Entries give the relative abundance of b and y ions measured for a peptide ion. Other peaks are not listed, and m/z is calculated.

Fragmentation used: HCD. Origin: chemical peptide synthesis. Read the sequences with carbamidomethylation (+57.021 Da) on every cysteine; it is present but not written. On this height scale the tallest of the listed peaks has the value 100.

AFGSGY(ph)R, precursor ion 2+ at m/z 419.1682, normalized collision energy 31
175.12 7 y1
219.11 10 b2
276.13 1 b3
281.60 1 y4(2+)
383.65 1 y6(2+)
418.15 1 y2
475.17 14 y3
562.20 17 y4
619.22 100 y5
766.29 4 y6

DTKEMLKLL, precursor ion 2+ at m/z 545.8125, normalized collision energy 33
132.10 100 y1
217.08 25 b2
245.19 100 y2
373.28 25 y3
423.72 12 b7(2+)
437.78 38 y7(2+)
474.22 25 b4
480.27 62 b8(2+)
488.30 50 y8(2+)
605.26 25 b5
617.41 12 y5
718.34 50 b6
746.45 12 y6
846.44 38 b7
959.52 12 b8

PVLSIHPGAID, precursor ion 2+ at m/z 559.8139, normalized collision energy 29
197.13 57 b2
247.13 2 y2
310.21 9 b3
324.20 3 b6(2+)
397.24 6 b4
401.23 4 b8(2+)
436.75 22 b9(2+)
472.24 44 y5
493.30 11 b10(2+)
609.30 11 y6
647.39 11 b6
722.38 5 y7
809.42 29 y8
872.50 9 b9
922.50 100 y9
985.58 3 b10
1021.57 23 y10

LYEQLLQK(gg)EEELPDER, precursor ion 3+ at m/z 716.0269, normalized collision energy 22
175.12 7 y1
258.62 7 y4(2+)
277.15 35 b2
304.16 24 y2
315.17 6 y5(2+)
406.20 8 b3
516.24 100 y4
534.26 11 b4
629.33 31 y5
629.80 25 y9(2+)
647.34 29 b5
693.83 28 y10(2+)
694.86 9 b10(2+)
750.37 48 y11(2+)
758.37 32 y6
759.38 27 b11(2+)
760.42 23 b6
806.91 23 y12(2+)
815.92 20 b12(2+)
870.94 21 y13(2+)
887.41 24 y7
888.48 17 b7
935.46 100 y14(2+)
1016.45 14 y8
1016.99 17 y15(2+)
1130.62 7 b8